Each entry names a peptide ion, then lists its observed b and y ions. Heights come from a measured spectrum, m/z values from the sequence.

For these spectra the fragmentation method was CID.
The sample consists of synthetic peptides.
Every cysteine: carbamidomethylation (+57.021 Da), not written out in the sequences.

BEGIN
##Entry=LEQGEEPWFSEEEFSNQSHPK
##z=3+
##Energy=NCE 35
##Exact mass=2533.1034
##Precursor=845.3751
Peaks
- 243.1339/10 "b2"
- 298.6612/20 "y5 2+"
- 371.1925/60 "b3"
- 381.2245/10 "y3"
- 399.1987/10 "y7 2+"
- 428.2140/30 "b4"
- 468.2565/10 "y4"
- 537.2542/20 "y9 2+"
- 557.2566/40 "b5"
- 596.3151/20 "y5"
- 601.7755/10 "y10 2+"
- 666.2968/10 "y11 2+"
- 686.2991/70 "b6"
- 710.3580/90 "y6"
- 783.3519/120 "b7"
- 797.3900/50 "y7"
- 876.3867/30 "y14 2+"
- 924.9130/929 "y15 2+"
- 944.4584/30 "y8"
- 969.4312/10 "b8"
- 989.4343/500 "y16 2+"
- 1053.9556/160 "y17 2+"
- 1073.5011/50 "y9"
- 1082.4663/999 "y18 2+"
- 1116.4996/20 "b9"
- 1146.4956/669 "y19 2+"
- 1202.5437/50 "y10"
- 1203.5317/20 "b10"
- 1211.0170/30 "y20 2+"
END

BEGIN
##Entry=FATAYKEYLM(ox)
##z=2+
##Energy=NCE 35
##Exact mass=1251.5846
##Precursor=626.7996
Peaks
- 219.1128/105 "b2"
- 279.1373/184 "y2"
- 320.1605/105 "b3"
- 391.1976/105 "b4"
- 406.2029/53 "b7 2+"
- 442.2006/184 "y3"
- 467.2230/79 "y7 2+"
- 487.7346/26 "b8 2+"
- 517.7468/315 "y8 2+"
- 544.2766/526 "b9 2+"
- 553.2654/394 "y9 2+"
- 554.2609/184 "b5"
- 571.2432/105 "y4"
- 682.3559/53 "b6"
- 699.3382/368 "y5"
- 811.3985/79 "b7"
- 862.4015/789 "y6"
- 933.4387/263 "y7"
- 974.4618/315 "b8"
- 1034.4863/473 "y8"
- 1087.5459/999 "b9"
- 1105.5234/53 "y9"
END

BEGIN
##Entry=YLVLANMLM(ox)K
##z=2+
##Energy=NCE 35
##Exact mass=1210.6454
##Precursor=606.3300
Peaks
- 277.1547/649 "b2"
- 294.1482/90 "y2"
- 326.6615/20 "y5 2+"
- 376.2231/450 "b3"
- 407.2323/100 "y3"
- 418.7221/20 "y7 2+"
- 468.2563/210 "y8 2+"
- 489.3072/190 "b4"
- 524.7983/20 "y9 2+"
- 538.2728/120 "y4"
- 560.3442/230 "b5"
- 652.3157/500 "y5"
- 674.3872/40 "b6"
- 723.3528/839 "y6"
- 805.4277/50 "b7"
- 836.4368/989 "y7"
- 918.5117/60 "b8"
- 935.5052/999 "y8"
- 1048.5894/80 "y9"
- 1065.5471/170 "b9"
END

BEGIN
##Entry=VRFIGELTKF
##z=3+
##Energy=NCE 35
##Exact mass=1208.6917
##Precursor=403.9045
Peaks
- 166.0863/130 "y1"
- 254.6601/450 "y4 2+"
- 256.1768/110 "b2"
- 258.6683/50 "b4 2+"
- 287.1790/150 "b5 2+"
- 294.1812/120 "y2"
- 319.1814/60 "y5 2+"
- 347.6921/190 "y6 2+"
- 351.7003/679 "b6 2+"
- 395.2289/999 "y3"
- 458.7662/100 "b8 2+"
- 477.7684/40 "y8 2+"
- 508.3130/809 "y4"
- 516.3293/410 "b4"
- 522.8137/260 "b9 2+"
- 555.8190/70 "y9 2+"
- 573.3508/200 "b5"
- 637.3555/100 "y5"
- 694.3770/140 "y6"
- 702.3933/340 "b6"
- 815.4774/10 "b7"
- 916.5251/30 "b8"
END

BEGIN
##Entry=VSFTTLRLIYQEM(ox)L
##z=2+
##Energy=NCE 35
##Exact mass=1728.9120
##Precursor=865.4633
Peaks
- 279.1373/30 "y2"
- 408.1799/90 "y3"
- 536.2715/110 "b5"
- 661.8770/10 "b11 2+"
- 698.8788/10 "y11 2+"
- 699.3018/629 "y5"
- 726.3983/90 "b12 2+"
- 772.4131/20 "y12 2+"
- 799.9160/260 "b13 2+"
- 805.4567/80 "b7"
- 812.3859/70 "y6"
- 918.5407/100 "b8"
- 925.4699/60 "y7"
- 1031.6248/999 "b9"
- 1081.5710/50 "y8"
- 1194.6881/380 "b10"
- 1295.7028/10 "y10"
- 1322.7467/200 "b11"
- 1451.7893/90 "b12"
END

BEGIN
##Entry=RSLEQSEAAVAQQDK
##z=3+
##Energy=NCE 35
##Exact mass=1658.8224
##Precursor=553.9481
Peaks
- 244.1404/10 "b2"
- 262.1397/40 "y2"
- 295.1506/20 "y5 2+"
- 344.6848/100 "y6 2+"
- 351.1825/10 "b6 2+"
- 380.2034/80 "y7 2+"
- 390.1983/90 "y3"
- 415.7038/110 "b7 2+"
- 451.2223/280 "b8 2+"
- 480.2433/40 "y9 2+"
- 486.7409/669 "b9 2+"
- 518.2569/340 "y4"
- 523.7593/60 "y10 2+"
- 536.2751/999 "b10 2+"
- 571.7936/450 "b11 2+"
- 587.7886/20 "y11 2+"
- 589.2940/539 "y5"
- 614.3256/30 "b5"
- 635.8229/170 "b12 2+"
- 688.3624/260 "y6"
- 699.8522/170 "b13 2+"
- 708.8519/10 "y13 2+"
- 757.3657/210 "b14 2+"
- 759.3995/150 "y7"
- 830.4003/130 "b7"
- 901.4374/50 "b8"
- 972.4745/120 "b9"
- 1071.5430/20 "b10"
END

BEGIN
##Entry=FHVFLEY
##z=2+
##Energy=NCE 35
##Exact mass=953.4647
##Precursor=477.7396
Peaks
- 182.0812/460 "y1"
- 285.1346/20 "b2"
- 311.1237/50 "y2"
- 384.2030/40 "b3"
- 387.2027/90 "b6 2+"
- 424.2078/30 "y3"
- 531.2714/40 "b4"
- 571.2762/20 "y4"
- 644.3555/170 "b5"
- 670.3447/10 "y5"
- 773.3981/999 "b6"
END

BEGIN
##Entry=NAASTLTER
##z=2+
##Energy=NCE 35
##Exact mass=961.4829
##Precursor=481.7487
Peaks
- 175.1190/30 "y1"
- 186.0873/440 "b2"
- 257.1244/360 "b3"
- 304.1616/70 "y2"
- 344.1565/160 "b4"
- 389.2087/20 "y7 2+"
- 405.2092/270 "y3"
- 424.7273/40 "y8 2+"
- 445.2041/30 "b5"
- 518.2933/180 "y4"
- 558.2882/80 "b6"
- 619.3409/300 "y5"
- 659.3359/20 "b7"
- 706.3730/999 "y6"
- 777.4101/989 "y7"
- 788.3785/10 "b8"
- 848.4472/10 "y8"
END

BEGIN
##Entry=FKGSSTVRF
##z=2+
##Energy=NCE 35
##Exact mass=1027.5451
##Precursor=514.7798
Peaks
- 276.1707/170 "b2"
- 322.1874/10 "y2"
- 333.1921/10 "b3"
- 421.2558/20 "y3"
- 432.2403/60 "b8 2+"
- 441.2456/270 "y8 2+"
- 522.3035/20 "y4"
- 609.3355/70 "y5"
- 696.3675/70 "y6"
- 753.3890/999 "y7"
END

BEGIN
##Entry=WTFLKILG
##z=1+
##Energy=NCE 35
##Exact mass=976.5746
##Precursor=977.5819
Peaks
- 430.3024/20 "y4"
- 435.2027/20 "b3"
- 543.3865/20 "y5"
- 548.2867/100 "b4"
- 676.3817/120 "b5"
- 690.4549/20 "y6"
- 789.4658/679 "b6"
- 902.5499/999 "b7"
END

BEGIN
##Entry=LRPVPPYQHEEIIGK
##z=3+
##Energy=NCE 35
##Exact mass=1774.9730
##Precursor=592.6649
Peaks
- 204.1343/138 "y2"
- 270.1924/172 "b2"
- 282.1868/448 "b5 2+"
- 317.2183/121 "y3"
- 330.7132/155 "b6 2+"
- 344.6974/17 "y6 2+"
- 367.2452/34 "b3"
- 412.2449/86 "b7 2+"
- 413.2269/413 "y7 2+"
- 430.3024/103 "y4"
- 466.3136/603 "b4"
- 476.2742/190 "b8 2+"
- 477.2562/52 "y8 2+"
- 544.8036/258 "b9 2+"
- 558.7878/34 "y9 2+"
- 559.3450/207 "y5"
- 563.3664/103 "b5"
- 607.3142/34 "y10 2+"
- 609.3250/224 "b10 2+"
- 655.8406/999 "y11 2+"
- 660.4191/17 "b6"
- 673.8462/810 "b11 2+"
- 688.3876/344 "y6"
- 730.3882/964 "b12 2+"
- 753.9012/103 "y13 2+"
- 786.9303/500 "b13 2+"
- 815.4410/500 "b14 2+"
- 823.4825/362 "b7"
- 825.4465/689 "y7"
- 831.9517/86 "y14 2+"
- 951.5411/310 "b8"
- 953.5051/172 "y8"
- 1116.5684/69 "y9"
- 1213.6212/34 "y10"
END

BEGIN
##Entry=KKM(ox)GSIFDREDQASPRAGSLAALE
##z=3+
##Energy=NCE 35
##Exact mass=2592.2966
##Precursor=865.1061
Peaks
- 261.1445/39 "y2"
- 332.1816/13 "y3"
- 404.2326/13 "b3"
- 604.8082/26 "b10 2+"
- 661.3702/13 "b6"
- 662.3217/454 "b11 2+"
- 726.3510/52 "b12 2+"
- 731.3934/52 "y8"
- 757.8759/221 "y15 2+"
- 761.8696/65 "b13 2+"
- 805.3856/104 "b14 2+"
- 808.4386/26 "b7"
- 835.9265/324 "y16 2+"
- 853.9120/78 "b15 2+"
- 893.4399/39 "y17 2+"
- 923.4655/78 "b8"
- 931.9625/26 "b16 2+"
- 967.4811/91 "b17 2+"
- 984.5472/78 "y10"
- 1023.5162/52 "y19 2+"
- 1039.5078/26 "b19 2+"
- 1067.0322/91 "y20 2+"
- 1071.5793/91 "y11"
- 1096.0498/363 "b20 2+"
- 1131.5684/272 "b21 2+"
- 1142.6165/52 "y12"
- 1167.0869/999 "b22 2+"
- 1169.0607/597 "y22 2+"
- 1223.6290/246 "b23 2+"
- 1233.1082/143 "y23 2+"
- 1270.6750/234 "y13"
- 1385.7019/13 "y14"
END

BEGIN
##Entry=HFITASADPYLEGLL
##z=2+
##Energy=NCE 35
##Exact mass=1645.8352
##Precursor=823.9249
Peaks
- 302.2074/10 "y3"
- 398.2187/50 "b3"
- 431.2500/30 "y4"
- 544.3341/40 "y5"
- 552.2615/20 "b10 2+"
- 570.3035/40 "b5"
- 608.8035/30 "b11 2+"
- 657.3355/30 "b6"
- 673.3248/80 "b12 2+"
- 701.8355/539 "b13 2+"
- 707.3974/70 "y6"
- 728.3726/80 "b7"
- 758.3776/999 "b14 2+"
- 804.4502/190 "y7"
- 843.3995/210 "b8"
- 919.4771/70 "y8"
- 990.5142/30 "y9"
- 1077.5463/70 "y10"
- 1103.5156/80 "b10"
- 1148.5834/20 "y11"
- 1216.5997/110 "b11"
- 1249.6311/40 "y12"
- 1345.6423/110 "b12"
- 1402.6637/80 "b13"
END